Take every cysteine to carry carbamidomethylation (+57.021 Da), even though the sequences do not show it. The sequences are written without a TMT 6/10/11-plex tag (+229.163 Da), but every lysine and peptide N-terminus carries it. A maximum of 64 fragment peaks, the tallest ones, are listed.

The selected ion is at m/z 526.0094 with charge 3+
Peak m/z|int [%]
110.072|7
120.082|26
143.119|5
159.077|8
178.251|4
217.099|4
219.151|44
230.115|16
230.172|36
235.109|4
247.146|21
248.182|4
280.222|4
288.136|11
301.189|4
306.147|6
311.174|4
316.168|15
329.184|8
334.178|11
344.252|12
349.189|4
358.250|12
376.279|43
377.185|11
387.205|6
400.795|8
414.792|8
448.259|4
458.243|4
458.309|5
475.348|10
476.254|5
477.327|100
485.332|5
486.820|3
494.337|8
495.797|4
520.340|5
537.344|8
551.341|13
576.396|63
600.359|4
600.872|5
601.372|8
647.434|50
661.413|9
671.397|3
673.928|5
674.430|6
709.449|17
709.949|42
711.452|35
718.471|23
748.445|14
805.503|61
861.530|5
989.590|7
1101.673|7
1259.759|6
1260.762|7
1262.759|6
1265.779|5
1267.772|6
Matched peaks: {"y1 +K": 376.279, "y2 +V": 475.348, "y4 +GE": 661.413, "y5 +S": 748.445, "y6 +L": 861.530, "y8 +GA": 989.590, "b3^2+ +KGA": 358.250, "b4^2+ +L": 414.792, "b5^2+ +S": 458.309, "b6^2+ +G": 486.820, "b7 +E": 1101.673, "b7^2+": 551.341, "b8^2+ +V": 600.872, "tag ion": 230.172}
Peptide: KGALSGEVK (99%)
Modified residues: only the fixed ones
Formula: C62[13C]12H129N14[15N]3O19
Precursor mass error: +6.3 ppm
Bonds covered: 7 of 8
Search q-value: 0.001
Source protein: PRC-barrel domain-containing protein (Dhaf_3061, B8G023)

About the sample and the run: Sampled organism(s): Desulfitobacterium hafniense DCB-2. The sample: strain: DCB-2; material: cells; extract: OFF-Gel peptide fraction; fraction: 11. Proteins were proteolysed with trypsin. Fragmentation was carried out by HCD, with Orbitrap Fusion Lumos as the instrument.